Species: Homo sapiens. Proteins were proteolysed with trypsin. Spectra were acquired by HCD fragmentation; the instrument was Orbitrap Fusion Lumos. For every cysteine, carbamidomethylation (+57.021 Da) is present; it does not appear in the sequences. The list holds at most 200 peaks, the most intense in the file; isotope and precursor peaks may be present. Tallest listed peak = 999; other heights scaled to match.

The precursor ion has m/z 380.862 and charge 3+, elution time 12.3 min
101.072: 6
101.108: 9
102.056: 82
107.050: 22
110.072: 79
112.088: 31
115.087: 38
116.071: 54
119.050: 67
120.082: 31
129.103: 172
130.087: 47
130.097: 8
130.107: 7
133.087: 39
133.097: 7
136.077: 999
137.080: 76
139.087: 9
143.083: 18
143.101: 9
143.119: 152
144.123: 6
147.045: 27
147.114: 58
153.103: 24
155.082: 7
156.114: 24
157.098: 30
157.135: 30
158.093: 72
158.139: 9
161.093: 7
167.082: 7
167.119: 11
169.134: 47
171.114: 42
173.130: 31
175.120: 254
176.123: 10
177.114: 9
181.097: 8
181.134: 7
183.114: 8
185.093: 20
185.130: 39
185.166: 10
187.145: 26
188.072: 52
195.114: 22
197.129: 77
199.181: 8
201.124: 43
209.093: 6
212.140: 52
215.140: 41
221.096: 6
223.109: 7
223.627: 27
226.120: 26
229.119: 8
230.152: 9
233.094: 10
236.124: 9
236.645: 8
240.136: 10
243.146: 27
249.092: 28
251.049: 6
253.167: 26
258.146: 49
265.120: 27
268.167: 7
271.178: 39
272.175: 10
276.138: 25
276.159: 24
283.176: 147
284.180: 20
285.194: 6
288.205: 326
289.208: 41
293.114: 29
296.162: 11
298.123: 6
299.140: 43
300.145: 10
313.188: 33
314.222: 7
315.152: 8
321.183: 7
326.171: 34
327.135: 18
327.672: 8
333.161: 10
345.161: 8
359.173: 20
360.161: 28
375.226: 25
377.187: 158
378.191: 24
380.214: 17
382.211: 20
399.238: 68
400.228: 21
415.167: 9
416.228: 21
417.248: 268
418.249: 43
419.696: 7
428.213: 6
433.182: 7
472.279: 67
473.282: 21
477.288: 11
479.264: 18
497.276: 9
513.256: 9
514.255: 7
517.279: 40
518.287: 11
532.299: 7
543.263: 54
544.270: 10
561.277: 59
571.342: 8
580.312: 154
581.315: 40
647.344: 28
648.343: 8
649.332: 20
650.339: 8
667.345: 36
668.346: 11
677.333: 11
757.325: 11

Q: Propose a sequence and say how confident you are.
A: {"KM(ox)TPSYEIR": "99%"}

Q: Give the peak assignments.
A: 175.120 y1, 288.205 y2, 417.248 y3, 580.312 y4, 667.345 y5, 276.138 b2, 377.187 b3, 561.277 b5, 158.093 y1-NH3, 271.178 y2-NH3, 399.238 y3-H2O, 649.332 y5-H2O, 212.140 b2-CH4SO, 313.188 b3-CH4SO, 359.173 b3-H2O, 360.161 b3-NH3, 497.276 b5-CH4SO, 543.263 b5-H2O, 101.108 a1, 157.098 PS-CO internal, 167.082 PS-H2O internal, 185.093 PS internal, 221.096 M(ox)T-CO internal, 249.092 M(ox)T internal, 265.120 YE-CO internal, 293.114 YE internal, 102.056 imm(E), 112.088 imm(R-NH3), 136.077 imm(Y), 137.080 imm(Y) M+1, 176.123 y1 M+1, 289.208 y2 M+1, 378.191 b3 M+1, 418.249 y3 M+1, 544.270 b5-H2O M+1, 581.315 y4 M+1, 650.339 y5-H2O M+1, 668.346 y5 M+1

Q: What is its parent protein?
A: ATP-dependent RNA helicase A (DHX9, Q08211), residues 16 to 24.

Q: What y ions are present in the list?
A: y1, y2, y3, y4 and y5.

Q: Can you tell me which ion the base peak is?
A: Peak m/z 136.077 -> imm(Y): the immonium ion of tyrosine.